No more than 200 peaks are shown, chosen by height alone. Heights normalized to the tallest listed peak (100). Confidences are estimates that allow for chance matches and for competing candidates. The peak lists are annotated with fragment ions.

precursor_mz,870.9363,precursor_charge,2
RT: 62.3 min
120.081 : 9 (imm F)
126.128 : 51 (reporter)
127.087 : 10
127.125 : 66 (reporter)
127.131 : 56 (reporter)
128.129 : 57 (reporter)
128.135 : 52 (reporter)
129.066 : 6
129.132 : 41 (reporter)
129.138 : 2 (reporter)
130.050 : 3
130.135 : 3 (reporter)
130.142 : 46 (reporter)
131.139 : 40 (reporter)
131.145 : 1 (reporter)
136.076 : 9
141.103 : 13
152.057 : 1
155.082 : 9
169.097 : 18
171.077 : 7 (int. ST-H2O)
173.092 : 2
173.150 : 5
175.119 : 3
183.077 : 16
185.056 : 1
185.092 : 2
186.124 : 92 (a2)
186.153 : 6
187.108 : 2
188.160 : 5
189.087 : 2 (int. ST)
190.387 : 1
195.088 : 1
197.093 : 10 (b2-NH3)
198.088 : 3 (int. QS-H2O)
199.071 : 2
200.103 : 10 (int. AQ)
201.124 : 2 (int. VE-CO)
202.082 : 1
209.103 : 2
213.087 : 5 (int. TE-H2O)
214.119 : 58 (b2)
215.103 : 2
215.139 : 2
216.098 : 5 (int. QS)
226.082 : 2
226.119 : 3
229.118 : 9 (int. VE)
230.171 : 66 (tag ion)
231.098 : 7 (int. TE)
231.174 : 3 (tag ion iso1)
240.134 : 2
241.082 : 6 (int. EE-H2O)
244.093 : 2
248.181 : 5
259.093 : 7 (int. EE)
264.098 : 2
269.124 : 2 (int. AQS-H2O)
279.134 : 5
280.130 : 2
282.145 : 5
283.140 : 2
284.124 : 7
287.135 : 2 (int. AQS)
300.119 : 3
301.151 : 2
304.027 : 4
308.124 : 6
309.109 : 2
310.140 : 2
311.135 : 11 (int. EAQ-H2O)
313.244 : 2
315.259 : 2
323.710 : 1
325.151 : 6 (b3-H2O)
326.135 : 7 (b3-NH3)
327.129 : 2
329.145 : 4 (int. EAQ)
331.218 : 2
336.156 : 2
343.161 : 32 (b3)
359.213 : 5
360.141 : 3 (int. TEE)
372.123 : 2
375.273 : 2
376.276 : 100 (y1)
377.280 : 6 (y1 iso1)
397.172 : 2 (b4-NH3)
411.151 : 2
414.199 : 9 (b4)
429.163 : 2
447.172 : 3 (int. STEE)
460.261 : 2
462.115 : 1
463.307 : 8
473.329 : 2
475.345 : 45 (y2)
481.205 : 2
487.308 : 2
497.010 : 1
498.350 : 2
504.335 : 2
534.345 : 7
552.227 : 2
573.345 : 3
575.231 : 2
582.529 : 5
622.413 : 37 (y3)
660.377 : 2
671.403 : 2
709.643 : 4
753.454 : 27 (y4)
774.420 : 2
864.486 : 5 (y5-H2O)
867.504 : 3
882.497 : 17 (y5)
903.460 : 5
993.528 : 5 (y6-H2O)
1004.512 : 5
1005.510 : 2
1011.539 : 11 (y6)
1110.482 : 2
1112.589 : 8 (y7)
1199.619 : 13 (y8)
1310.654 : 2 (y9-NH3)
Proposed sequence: NVEAQSTEEMFVK[TMT6plex], 0.99
Formula: C72[13C]4H122N17[15N]O26S
Calculated monoisotopic mass: 1739.8603 Da
Matched intensity: 80%
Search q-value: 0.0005
Measured neutral mass: 1739.858 Da
Order taken from the database: N1-V2

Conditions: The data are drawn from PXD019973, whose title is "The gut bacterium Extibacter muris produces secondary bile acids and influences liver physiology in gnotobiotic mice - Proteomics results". Species of origin: Mus musculus. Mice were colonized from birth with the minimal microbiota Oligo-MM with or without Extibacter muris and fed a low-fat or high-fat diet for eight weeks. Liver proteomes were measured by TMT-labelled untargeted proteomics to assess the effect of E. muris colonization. Sample conditions: material: liver. Enzymatic digestion was performed using trypsin. The instrument in this experiment was Q Exactive HF.